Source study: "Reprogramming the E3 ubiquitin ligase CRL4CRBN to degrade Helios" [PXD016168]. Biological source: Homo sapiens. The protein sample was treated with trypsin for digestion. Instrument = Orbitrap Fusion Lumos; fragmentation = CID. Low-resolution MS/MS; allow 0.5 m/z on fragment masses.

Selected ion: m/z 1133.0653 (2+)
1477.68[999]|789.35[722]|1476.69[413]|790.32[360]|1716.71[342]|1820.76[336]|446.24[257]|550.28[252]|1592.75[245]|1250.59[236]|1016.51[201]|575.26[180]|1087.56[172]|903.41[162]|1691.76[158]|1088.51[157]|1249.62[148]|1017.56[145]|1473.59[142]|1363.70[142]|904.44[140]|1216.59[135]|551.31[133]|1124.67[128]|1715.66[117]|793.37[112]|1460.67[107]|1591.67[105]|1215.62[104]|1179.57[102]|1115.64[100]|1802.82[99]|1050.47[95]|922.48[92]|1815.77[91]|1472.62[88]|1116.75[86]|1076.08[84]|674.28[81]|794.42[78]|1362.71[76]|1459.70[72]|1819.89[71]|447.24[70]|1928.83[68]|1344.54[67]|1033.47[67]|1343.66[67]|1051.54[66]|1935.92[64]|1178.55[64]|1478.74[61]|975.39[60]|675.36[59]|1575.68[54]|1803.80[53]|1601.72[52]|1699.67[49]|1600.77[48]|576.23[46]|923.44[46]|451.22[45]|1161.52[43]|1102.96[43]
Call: (tmt)-TDEVDNLAQQEQDVLYR
Certainty: very high, 99%
Other candidates: none in contention
Monoisotopic mass: 2264.1124 Da; Precursor error: +1.6 ppm; Cleavages seen: 13 of 16; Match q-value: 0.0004; Measured neutral mass: 2264.116 Da; Residues the ladder does not order: T1-D2, L15-R17
Assigned peaks:
- b2, 446.24
- b2 13C, 447.24
- y3, 451.22
- y4, 550.28
- b3, 575.26
- b3 13C, 576.23
- b4, 674.28
- b5, 789.35
- b5 13C, 790.32
- y6, 793.37
- b6, 903.41
- y7, 922.48
- y7 13C, 923.44
- b7, 1016.51
- b7 13C, 1017.56
- y8-NH3, 1033.47
- y8, 1050.47
- y8 13C, 1051.54
- b8, 1087.56
- y9-NH3, 1161.52
- y9, 1178.55
- b9, 1215.62
- y10, 1249.62
- b10, 1343.66
- y11-H2O, 1344.54
- y11, 1362.71
- y12-NH3, 1459.70
- b11, 1472.62
- y12, 1476.69
- y13, 1591.67
- b12, 1600.77
- b12 13C, 1601.72
- b13, 1715.66
- y15-NH3, 1802.82
- y15-NH3 13C, 1803.80
- y15, 1819.89